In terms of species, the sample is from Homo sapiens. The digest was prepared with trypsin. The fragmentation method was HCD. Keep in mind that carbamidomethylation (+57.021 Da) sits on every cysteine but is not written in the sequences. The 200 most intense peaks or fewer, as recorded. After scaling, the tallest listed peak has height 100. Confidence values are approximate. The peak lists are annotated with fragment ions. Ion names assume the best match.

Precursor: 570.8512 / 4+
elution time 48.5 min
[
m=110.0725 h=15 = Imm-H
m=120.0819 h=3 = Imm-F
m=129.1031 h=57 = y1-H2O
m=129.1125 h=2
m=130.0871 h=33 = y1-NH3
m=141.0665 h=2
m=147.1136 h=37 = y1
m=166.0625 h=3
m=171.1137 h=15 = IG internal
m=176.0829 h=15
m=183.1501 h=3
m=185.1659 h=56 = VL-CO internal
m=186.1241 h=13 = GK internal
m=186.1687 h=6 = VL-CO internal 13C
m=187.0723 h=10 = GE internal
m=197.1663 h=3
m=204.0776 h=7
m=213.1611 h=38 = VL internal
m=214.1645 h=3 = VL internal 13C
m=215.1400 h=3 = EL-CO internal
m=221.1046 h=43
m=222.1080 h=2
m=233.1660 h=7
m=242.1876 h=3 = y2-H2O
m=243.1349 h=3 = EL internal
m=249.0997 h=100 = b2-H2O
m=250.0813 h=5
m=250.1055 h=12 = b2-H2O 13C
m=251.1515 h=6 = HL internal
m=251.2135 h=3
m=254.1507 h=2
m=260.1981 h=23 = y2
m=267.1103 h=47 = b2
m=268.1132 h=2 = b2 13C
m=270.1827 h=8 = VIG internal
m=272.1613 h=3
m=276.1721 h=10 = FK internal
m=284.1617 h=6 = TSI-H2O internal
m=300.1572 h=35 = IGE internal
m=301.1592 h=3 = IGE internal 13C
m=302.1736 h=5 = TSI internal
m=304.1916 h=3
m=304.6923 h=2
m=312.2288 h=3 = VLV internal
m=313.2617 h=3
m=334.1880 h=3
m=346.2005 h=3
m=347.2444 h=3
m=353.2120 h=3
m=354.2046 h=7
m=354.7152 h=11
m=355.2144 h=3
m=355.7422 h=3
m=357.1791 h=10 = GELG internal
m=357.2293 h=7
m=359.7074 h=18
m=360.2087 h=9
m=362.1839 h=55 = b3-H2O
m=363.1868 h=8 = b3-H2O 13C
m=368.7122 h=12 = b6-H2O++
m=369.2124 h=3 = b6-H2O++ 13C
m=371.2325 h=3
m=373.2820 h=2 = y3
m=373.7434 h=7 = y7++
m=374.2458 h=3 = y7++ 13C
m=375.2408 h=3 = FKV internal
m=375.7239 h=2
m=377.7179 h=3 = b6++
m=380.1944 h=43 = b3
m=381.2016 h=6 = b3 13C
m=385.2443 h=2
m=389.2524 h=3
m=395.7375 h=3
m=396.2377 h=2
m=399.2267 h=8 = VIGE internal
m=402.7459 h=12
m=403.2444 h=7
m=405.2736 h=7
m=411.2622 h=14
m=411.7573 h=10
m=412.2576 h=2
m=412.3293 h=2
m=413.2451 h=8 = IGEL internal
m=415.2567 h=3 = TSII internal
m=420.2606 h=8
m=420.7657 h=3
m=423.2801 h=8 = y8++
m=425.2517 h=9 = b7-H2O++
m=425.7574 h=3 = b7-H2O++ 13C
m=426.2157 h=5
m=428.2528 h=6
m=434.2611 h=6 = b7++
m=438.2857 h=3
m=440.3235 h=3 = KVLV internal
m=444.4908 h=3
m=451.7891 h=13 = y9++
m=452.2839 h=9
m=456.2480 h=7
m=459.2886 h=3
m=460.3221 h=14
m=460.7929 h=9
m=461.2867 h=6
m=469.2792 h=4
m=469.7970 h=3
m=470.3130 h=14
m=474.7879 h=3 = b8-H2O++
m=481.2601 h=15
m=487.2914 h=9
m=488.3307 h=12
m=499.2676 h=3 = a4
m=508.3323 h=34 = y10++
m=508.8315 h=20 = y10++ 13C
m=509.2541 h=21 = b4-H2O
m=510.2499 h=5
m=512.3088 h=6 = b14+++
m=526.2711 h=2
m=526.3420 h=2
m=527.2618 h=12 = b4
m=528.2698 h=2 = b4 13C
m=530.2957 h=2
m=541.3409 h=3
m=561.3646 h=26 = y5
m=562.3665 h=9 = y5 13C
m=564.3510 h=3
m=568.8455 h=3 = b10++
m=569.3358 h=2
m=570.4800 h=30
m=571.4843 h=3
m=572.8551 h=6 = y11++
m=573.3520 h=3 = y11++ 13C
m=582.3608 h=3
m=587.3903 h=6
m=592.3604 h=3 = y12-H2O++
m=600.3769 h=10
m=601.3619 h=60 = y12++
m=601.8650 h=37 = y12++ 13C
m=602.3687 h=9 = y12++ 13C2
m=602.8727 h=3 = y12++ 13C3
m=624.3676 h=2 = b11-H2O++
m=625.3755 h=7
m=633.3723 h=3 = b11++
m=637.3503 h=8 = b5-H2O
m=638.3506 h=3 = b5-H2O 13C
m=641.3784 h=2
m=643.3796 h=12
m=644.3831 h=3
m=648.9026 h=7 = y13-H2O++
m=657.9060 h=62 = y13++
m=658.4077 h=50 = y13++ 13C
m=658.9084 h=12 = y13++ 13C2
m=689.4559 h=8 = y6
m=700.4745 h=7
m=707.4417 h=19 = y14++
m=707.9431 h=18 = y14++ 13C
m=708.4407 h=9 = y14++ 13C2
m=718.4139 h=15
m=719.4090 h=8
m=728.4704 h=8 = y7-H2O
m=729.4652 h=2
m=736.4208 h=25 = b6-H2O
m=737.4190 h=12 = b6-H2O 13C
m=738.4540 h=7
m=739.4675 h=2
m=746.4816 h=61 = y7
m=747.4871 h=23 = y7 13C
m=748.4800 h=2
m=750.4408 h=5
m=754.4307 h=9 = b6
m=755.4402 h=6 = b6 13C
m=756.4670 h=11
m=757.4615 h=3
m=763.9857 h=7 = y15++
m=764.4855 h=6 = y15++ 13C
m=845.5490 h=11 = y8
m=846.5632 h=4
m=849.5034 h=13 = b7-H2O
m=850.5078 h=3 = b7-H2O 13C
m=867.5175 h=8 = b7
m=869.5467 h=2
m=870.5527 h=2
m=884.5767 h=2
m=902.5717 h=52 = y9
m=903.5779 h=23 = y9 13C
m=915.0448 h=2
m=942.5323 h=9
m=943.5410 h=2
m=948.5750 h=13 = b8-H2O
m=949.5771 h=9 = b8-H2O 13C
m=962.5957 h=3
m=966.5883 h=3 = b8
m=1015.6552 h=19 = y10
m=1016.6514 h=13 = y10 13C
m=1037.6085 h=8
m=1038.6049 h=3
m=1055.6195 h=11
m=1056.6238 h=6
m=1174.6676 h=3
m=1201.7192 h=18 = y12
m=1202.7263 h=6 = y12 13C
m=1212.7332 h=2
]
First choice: EHLFKVLVIGELGVGKTSIIK, probability 99%
Chemical formula: C107H182N26O28; Monoisotopic mass: 2279.3617 Da; Precursor error: +6.1 ppm; Matched intensity: 73%; Backbone bonds with an ion: 17 of 20; Source protein: Ras-related protein Rab-32 (RAB32, Q13637); Protein positions: 23-43; Measured neutral mass: 2279.376 Da; Residues whose order the peaks leave open: E1-H2, K5-V6, T17-S18